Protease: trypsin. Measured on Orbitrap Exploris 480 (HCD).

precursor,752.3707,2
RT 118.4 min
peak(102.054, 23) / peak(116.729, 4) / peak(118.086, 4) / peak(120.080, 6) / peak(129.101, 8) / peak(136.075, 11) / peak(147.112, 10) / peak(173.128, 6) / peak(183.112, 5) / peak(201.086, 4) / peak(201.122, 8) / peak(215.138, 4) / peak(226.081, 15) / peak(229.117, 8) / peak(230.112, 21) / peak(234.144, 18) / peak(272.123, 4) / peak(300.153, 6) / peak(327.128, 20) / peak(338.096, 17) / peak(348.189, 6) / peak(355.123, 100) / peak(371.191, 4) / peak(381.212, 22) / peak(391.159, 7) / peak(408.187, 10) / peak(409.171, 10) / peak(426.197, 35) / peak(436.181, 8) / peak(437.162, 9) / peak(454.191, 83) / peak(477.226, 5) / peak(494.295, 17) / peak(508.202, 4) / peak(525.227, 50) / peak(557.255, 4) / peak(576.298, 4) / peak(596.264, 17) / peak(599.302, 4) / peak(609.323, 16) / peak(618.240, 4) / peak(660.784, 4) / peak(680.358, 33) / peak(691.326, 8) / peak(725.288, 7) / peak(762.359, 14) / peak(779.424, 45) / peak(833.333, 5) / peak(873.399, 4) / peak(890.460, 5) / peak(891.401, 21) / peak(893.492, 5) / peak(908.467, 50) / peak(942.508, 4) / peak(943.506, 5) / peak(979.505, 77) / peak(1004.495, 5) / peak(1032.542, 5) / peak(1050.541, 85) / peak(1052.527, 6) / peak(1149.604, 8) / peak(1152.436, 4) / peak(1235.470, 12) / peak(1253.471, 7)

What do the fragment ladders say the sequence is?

Precursor (2+) at m/z 752.3707: neutral mass 1502.727 Da.

y-ion series, C-terminus onward, starting at 19.018 (water plus a proton):
y1 147.112: +128.094 = K
y2 234.144: +87.032 = S
y3 381.212: +147.068 = F
y4 494.295: +113.083 = L/I
y5 609.323: +115.028 = D
y6 680.358: +71.035 = A
y7 779.424: +99.066 = V
y8 908.467: +129.043 = E
y9 979.505: +71.038 = A
y10 1050.541: +71.036 = A
y11 1149.604: +99.063 = V
Beyond the last y ion, up to the whole peptide (MH+): 354.13 = a stretch of undetermined residues

b-ion series, N-terminus onward, starting at 1.007 (a proton):
b? 226.081: +225.074 = a stretch of undetermined residues
b? 355.123: +129.042 = E
b? 454.191: +99.068 = V
b? 525.227: +71.036 = A
b? 596.264: +71.037 = A

That gives [225.074]EVAAEVADLFSK; these steps do not settle the rest. Each L may be isoleucine.

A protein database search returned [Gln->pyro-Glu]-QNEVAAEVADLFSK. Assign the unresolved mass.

225.074: [Gln->pyro-Glu]-QN, 225.075 by calculation
Calculated mass 1502.725 Da; observed 1502.727 Da.

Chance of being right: 0.99
Annotated peaks: 102.05 = Imm-E; 120.08 = Imm-F; 129.10 = y1-H2O; 147.11 = y1; 201.09 = internal AE; 201.12 = internal EV-CO; 226.08 = b2; 229.12 = internal EV; 234.14 = y2; 272.12 = internal AAE; 300.15 = internal EVA; 327.13 = a3; 338.10 = b3-NH3; 355.12 = b3; 371.19 = internal EVAA; 381.21 = y3; 426.20 = a4; 436.18 = b4-H2O; 437.16 = b4-NH3; 454.19 = b4; 494.30 = y4; 508.20 = b5-NH3; 525.23 = b5; 596.26 = b6; 609.32 = y5; 680.36 = y6; 779.42 = y7; 890.46 = y8-H2O; 908.47 = y8; 979.51 = y9; 1050.54 = y10; 1149.60 = y11
Apparently also in the isolation window: YDTMHGQFDGTIEADVENSK/3 at m/z 753.00, with 348.19 = y3; 477.23 = y4; 576.30 = y5; 691.33 = y6; 762.36 = y7; 891.40 = y8; 1152.44 = b10